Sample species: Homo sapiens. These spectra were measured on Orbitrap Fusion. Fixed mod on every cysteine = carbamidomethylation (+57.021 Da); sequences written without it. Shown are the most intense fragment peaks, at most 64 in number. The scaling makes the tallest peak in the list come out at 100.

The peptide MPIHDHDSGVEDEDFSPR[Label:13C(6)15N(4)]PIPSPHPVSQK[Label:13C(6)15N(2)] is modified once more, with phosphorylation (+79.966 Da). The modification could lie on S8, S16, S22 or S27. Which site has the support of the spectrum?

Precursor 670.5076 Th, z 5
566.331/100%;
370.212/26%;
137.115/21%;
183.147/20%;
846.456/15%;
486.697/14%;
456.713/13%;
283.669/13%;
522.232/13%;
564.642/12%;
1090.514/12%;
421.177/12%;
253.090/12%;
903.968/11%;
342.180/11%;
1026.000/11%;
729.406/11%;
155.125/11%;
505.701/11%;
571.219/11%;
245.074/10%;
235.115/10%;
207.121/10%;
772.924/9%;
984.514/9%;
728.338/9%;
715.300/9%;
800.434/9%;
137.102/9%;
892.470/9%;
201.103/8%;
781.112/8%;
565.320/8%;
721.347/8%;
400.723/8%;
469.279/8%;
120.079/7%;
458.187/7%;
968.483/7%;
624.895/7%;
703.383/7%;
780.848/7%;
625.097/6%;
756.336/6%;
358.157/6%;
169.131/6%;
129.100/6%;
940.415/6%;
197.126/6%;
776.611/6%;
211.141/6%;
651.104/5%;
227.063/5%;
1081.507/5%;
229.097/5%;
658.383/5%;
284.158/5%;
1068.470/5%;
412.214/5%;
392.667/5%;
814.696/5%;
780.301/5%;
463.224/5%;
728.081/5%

Supporting ion data: y15(3+) at 564.642, y15(2+) at 846.456 and y19(2+) at 1090.514. Fit: S8, not S16. There is a fit between y15(3+) at 564.642, y15(2+) at 846.456 and y19(2+) at 1090.514 and S8, and none between y15(3+) at 564.642, y15(2+) at 846.456 and y19(2+) at 1090.514 and S22. Judged by y3 at 370.212, y5 at 566.331 and y15(2+) at 846.456, the fit is to S8 and not to S27. The modified site is S8, giving MPIHDHDS[Phospho]GVEDEDFSPR[Label:13C(6)15N(4)]PIPSPHPVSQK[Label:13C(6)15N(2)].

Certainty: very high
Marked peaks:
m/z 120.08: immonium F
m/z 137.12: y1-18
m/z 155.13: y1
m/z 169.13: int PV-28
m/z 183.15: int PI-28
m/z 197.13: int PV
m/z 201.10: a2
m/z 207.12: int PH-28
m/z 211.14: int PI
m/z 227.06: int ED-18
m/z 229.10: b2
m/z 235.12: int PH
m/z 245.07: int ED
m/z 253.09: int HD
m/z 283.67: y5(2+)
m/z 284.16: int PVS
m/z 342.18: b3
m/z 370.21: y3
m/z 400.72: y7(2+)
m/z 412.21: int PVSQ
m/z 458.19: b8-98(2+)
m/z 463.22: int PIHD
m/z 469.28: y4
m/z 486.70: b9-98(2+)
m/z 564.64: y15(3+)
m/z 566.33: y5
m/z 658.38: int PR[Label:13C(6)15N(4)]PIPS
m/z 703.38: y6
m/z 715.30: int PIHDHD
m/z 729.41: y13(2+)
m/z 772.92: y14(2+)
m/z 780.30: b14-98(2+)
m/z 800.43: y7
m/z 846.46: y15(2+)
m/z 903.97: y16(2+)
m/z 968.48: y17(2+)
m/z 984.51: y9
m/z 1026.00: y18(2+)
m/z 1081.51: y19-18(2+)
m/z 1090.51: y19(2+)